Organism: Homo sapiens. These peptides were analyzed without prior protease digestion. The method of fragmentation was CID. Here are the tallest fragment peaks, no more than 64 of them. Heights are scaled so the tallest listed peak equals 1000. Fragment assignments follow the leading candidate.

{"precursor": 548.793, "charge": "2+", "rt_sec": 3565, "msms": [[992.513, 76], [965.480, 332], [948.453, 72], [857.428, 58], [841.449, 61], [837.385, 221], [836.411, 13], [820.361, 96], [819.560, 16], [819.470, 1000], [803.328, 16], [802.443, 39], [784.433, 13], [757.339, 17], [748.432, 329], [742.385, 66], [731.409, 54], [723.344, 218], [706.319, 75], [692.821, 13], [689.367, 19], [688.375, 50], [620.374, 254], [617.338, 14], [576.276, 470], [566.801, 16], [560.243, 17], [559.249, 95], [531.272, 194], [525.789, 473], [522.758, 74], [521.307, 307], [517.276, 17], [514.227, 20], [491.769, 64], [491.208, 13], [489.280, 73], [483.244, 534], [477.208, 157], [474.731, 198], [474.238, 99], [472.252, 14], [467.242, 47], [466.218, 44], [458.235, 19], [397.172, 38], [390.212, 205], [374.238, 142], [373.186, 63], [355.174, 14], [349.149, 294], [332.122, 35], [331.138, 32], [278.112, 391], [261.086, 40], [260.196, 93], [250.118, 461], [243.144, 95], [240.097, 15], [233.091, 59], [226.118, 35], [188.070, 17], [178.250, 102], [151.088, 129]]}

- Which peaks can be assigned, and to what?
  y2 at 260.20, y3 at 374.24, y4 at 521.31, y5 at 620.37, y6 at 748.43, y7 at 819.47, y8++ at 491.77, b2 at 278.11, b3 at 349.15, b4 at 477.21, b5 at 576.28, b6 at 723.34, b7 at 837.39, b8 at 965.48, b8++ at 483.24, y6-NH3 at 731.41, y7-NH3 at 802.44, b2-NH3 at 261.09, b3-H2O at 331.14, b3-NH3 at 332.12, b5-NH3 at 559.25, b6-NH3 at 706.32, b7-NH3 at 820.36, b8-NH3 at 948.45, b8-H2O++ at 474.24, b8-NH3++ at 474.73, a2 at 250.12, internal NK at 243.14, internal FNK at 390.21, internal VFNK at 489.28

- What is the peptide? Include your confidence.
  NYAQVFNKL
Reliability: very high, 99%

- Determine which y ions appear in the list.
  y2, y3, y4, y5, y6, y7 and y8.

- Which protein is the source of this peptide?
  eIF5-mimic protein 1 (BZW2, Q9Y6E2), residues 110 to 118.

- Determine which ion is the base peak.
  m/z: 819.470 | Ion: y7 | Description: the last 7 residues (AQVFNKL), charge 1+

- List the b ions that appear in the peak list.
  b2, b3, b4, b5, b6, b7 and b8.